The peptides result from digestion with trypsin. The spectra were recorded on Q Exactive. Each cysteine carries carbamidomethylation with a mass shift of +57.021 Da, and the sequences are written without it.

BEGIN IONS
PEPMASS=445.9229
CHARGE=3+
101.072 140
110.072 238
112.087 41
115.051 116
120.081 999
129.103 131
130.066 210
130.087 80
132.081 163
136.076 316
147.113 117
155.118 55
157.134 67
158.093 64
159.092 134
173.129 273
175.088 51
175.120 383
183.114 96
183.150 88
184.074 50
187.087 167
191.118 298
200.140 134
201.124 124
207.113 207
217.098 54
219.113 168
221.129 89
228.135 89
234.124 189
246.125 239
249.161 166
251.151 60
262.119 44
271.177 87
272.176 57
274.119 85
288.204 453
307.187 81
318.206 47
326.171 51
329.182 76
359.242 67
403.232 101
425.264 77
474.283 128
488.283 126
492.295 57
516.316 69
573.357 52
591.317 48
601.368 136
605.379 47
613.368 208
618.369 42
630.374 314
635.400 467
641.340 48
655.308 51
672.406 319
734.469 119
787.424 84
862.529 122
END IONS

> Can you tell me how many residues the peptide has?
Peptide length = 11 residues.

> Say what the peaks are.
[(175.120, "y1"), (288.204, "y2"), (425.264, "y3"), (635.400, "y5"), (318.206, "y5^2"), (734.469, "y6"), (862.529, "y7"), (274.119, "b2"), (158.093, "y1-17"), (271.177, "y2-17"), (618.369, "y5-17"), (246.125, "a2"), (329.182, "internal TVQ"), (101.072, "imm(Q)"), (110.072, "imm(H)"), (112.087, "imm(R-17)"), (159.092, "imm(W)")]

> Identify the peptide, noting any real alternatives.
SWTVQVPLHLR
Match probability: 99%
Close rivals: none in contention